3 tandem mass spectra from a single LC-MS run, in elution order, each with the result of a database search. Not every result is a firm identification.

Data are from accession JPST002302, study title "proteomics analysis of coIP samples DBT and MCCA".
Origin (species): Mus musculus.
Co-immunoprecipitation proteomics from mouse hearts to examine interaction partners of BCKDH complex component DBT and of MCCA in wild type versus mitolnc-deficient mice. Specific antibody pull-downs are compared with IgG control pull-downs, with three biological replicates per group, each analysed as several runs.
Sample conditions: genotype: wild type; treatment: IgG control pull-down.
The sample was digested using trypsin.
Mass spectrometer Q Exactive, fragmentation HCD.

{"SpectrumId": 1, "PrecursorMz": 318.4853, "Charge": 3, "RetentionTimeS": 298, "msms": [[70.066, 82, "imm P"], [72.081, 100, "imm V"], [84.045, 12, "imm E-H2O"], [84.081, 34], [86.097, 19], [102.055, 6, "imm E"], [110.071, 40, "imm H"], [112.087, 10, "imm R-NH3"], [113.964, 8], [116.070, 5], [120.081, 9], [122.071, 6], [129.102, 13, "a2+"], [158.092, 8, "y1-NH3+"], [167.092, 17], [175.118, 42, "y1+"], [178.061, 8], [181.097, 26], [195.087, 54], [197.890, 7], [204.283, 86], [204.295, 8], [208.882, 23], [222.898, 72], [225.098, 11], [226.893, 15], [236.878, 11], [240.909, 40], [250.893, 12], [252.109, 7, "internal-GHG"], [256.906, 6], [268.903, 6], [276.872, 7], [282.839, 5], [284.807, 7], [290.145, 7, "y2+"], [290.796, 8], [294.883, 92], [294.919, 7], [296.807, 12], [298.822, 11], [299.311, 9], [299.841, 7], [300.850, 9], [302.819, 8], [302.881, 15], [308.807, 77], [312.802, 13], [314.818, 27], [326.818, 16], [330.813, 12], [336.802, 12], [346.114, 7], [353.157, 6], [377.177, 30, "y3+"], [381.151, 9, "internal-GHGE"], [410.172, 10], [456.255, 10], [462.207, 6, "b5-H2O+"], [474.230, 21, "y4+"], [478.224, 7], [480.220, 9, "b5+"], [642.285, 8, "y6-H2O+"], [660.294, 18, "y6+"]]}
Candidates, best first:
  VGHGEPSDR | high, 99%
Calculated mass: 952.4363 Da
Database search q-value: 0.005
Residues whose order the peaks leave open: V1-H3, G4-E5

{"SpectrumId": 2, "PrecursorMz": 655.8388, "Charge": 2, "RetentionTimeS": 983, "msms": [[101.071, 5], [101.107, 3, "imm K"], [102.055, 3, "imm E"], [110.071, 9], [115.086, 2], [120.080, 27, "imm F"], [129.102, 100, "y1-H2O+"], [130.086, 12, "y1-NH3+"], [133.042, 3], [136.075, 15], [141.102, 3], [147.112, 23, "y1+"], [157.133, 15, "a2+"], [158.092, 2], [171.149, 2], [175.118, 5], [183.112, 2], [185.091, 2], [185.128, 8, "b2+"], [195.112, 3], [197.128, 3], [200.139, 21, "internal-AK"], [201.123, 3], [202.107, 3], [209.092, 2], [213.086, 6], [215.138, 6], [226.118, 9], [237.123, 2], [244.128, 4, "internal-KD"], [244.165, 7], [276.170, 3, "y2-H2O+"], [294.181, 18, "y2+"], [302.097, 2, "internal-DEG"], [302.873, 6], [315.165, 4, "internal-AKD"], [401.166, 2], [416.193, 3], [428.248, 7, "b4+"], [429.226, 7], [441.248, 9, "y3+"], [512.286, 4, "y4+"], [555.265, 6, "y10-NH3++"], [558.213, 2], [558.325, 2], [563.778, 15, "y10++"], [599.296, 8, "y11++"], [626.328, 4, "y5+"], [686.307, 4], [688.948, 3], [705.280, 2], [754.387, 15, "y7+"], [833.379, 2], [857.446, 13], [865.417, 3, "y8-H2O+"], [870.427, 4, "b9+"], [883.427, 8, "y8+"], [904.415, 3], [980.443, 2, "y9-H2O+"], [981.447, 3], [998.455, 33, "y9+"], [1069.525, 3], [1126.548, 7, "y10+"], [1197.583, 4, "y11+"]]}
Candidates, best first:
  IAKDEGANAFFK | high, 99%
Calculated mass: 1309.6667 Da
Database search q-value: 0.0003
Residues whose order the peaks leave open: G6-A7

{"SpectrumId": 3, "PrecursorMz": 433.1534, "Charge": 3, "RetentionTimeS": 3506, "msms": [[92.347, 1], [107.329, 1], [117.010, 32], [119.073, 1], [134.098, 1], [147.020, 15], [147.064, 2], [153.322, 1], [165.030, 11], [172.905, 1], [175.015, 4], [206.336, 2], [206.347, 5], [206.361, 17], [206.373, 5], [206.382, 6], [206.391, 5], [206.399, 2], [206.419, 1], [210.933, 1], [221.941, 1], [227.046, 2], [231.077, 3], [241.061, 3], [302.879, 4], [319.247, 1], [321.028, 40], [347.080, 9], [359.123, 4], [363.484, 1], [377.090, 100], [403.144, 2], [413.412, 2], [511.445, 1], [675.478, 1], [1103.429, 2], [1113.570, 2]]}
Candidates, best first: none found